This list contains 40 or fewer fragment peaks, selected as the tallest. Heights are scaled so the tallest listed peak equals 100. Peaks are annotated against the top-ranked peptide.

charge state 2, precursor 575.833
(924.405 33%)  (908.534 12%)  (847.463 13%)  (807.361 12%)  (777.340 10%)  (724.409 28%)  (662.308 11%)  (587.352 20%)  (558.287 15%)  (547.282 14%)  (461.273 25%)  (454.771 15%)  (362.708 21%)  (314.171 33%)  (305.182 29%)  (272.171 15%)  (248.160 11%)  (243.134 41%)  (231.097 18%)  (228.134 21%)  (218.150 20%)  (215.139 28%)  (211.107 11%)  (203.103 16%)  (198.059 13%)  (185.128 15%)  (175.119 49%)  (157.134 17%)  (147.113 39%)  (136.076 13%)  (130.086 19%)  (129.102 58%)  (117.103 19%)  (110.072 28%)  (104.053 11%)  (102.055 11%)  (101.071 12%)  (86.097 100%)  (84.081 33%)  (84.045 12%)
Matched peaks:
y1	147.113
y2	218.150
y6	587.352
y7	724.409
y7 2+	362.708
y9	908.534
y9 2+	454.771
b2	243.134
b3	314.171
y1-H2O	129.102
y1-NH3	130.086
a2	215.139
int. AL-CO	157.134
int. AL	185.128
immonium E-H2O	84.045
immonium K-NH3	84.081
immonium L/I	86.097
immonium Q	101.071
immonium E	102.055
immonium H	110.072
Peptide: LEALHAQGLAK
Confidence: very high, 99%
Modifications: none
Elemental formula: C51H87N15O15
Intensity explained: 61%
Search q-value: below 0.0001
Protein's organism: Myxococcus xanthus
Observed mass: 1149.651 Da

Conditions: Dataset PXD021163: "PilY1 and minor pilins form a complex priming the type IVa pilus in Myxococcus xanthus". Sample species: Myxococcus xanthus DK 1622. Sample details: strain: DK1622 derivative. Digestion: trypsin. Acquired on Q Exactive.